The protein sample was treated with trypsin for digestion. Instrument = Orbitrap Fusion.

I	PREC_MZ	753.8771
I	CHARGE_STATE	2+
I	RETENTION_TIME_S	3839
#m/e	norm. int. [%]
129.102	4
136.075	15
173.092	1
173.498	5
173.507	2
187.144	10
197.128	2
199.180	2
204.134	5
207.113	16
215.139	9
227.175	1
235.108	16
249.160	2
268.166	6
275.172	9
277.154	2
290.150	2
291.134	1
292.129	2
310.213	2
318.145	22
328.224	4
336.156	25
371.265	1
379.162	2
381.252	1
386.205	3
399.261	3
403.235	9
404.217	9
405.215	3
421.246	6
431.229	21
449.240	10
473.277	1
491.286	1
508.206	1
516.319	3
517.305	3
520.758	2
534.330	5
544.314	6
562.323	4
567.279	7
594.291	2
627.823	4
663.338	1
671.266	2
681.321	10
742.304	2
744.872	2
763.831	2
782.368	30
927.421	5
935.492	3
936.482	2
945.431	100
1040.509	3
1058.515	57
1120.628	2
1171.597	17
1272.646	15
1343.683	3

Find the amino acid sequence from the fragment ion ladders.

In neutral form, the 2+ precursor at m/z 753.8771 has a mass of 1505.740 Da.

y ions: C-terminus first, starting mass water plus a proton (19.018):
y2 204.134: +185.116 = perhaps G + K (order unknown)
y3 275.172: +71.038 = A
y4 404.217: +129.045 = E
y5 567.279: +163.062 = Y
y6 681.321: +114.042 = N
y7 782.368: +101.047 = T
y8 945.431: +163.063 = Y
y9 1058.515: +113.084 = L/I
y10 1171.597: +113.082 = L/I
y11 1272.646: +101.049 = T
y12 1343.683: +71.037 = A
MH+ minus the last y ion: 163.06 = Y

b ladder, read from the N-terminal end, beginning with a proton (1.007):
b2 235.108: +234.101 = perhaps A + Y, or F + S, or H + P (order unknown)
b3 336.156: +101.048 = T
b4 449.240: +113.084 = L/I
b5 562.323: +113.083 = L/I

These steps get as far as YATLLYTNYEA[185.116], leaving the gaps open. Each L may be isoleucine.

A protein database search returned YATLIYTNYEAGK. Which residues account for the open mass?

- GK: calculated 185.116, observed 185.116
Total: 1505.740 Da calculated, 1505.740 Da from the precursor.

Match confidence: secure
Interpreted peaks: [(945.431, "y8"), (1058.515, "y9"), (782.368, "y7"), (336.156, "b3"), (318.145, "b3-H2O"), (431.229, "b4-H2O"), (1171.597, "y10"), (235.108, "b2"), (207.113, "a2"), (136.075, "immonium Y"), (1272.646, "y11"), (449.240, "b4"), (681.321, "y6"), (187.144, "internal TL-CO"), (275.172, "y3"), (404.217, "y4"), (215.139, "internal TL"), (567.279, "y5"), (421.246, "a4"), (544.314, "b5-H2O"), (927.421, "y8-H2O"), (204.134, "y2"), (534.330, "a5"), (627.823, "y11-H2O++"), (129.102, "y1-H2O"), (562.323, "b5"), (328.224, "internal TLI"), (399.261, "internal ATLI"), (1343.683, "y12"), (386.205, "y4-H2O"), (1040.509, "y9-H2O"), (199.180, "internal LI-CO"), (310.213, "internal TLI-H2O"), (744.872, "precursor-H2O++"), (197.128, "internal TL-H2O"), (520.758, "y9-H2O++"), (379.162, "internal YTN"), (249.160, "internal IY-CO"), (277.154, "internal IY"), (491.286, "internal TLIY"), (173.092, "internal AT"), (663.338, "y12-H2O++"), (508.206, "internal TNYE"), (227.175, "internal LI")]